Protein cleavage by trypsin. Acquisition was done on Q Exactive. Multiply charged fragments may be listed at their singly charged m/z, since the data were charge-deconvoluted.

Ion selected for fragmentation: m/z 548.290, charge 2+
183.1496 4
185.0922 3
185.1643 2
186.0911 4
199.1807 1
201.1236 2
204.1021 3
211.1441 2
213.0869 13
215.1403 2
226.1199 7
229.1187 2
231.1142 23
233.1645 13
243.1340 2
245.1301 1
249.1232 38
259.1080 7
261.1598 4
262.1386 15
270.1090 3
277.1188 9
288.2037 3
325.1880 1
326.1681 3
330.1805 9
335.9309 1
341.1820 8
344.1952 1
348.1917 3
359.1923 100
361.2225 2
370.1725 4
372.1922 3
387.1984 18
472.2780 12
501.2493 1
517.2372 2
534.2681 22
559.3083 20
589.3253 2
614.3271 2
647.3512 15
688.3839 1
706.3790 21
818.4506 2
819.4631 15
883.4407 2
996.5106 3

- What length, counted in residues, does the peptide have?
  9 residues in total.

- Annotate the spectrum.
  {"183.1496": "internal-LP-CO", "185.0922": "internal-PD-CO", "201.1236": "internal-SL", "211.1441": "internal-LP", "213.0869": "internal-PD", "233.1645": "internal-FL-CO", "249.1232": "a2", "259.1080": "b2-H2O", "261.1598": "internal-FL", "262.1386": "y2", "277.1188": "b2", "330.1805": "internal-LFS-H2O", "341.1820": "y3-H2O", "348.1917": "internal-LFS", "359.1923": "y3", "372.1922": "b3-H2O", "472.2780": "y4", "559.3083": "y5", "706.3790": "y6", "819.4631": "y7"}

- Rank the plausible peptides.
  EFLFSLPDK
Match probability: 0.99

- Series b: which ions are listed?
  b2.

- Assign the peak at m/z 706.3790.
  Peak at m/z 706.3790, assigned y6: the last 6 residues (FSLPDK), charge 1+.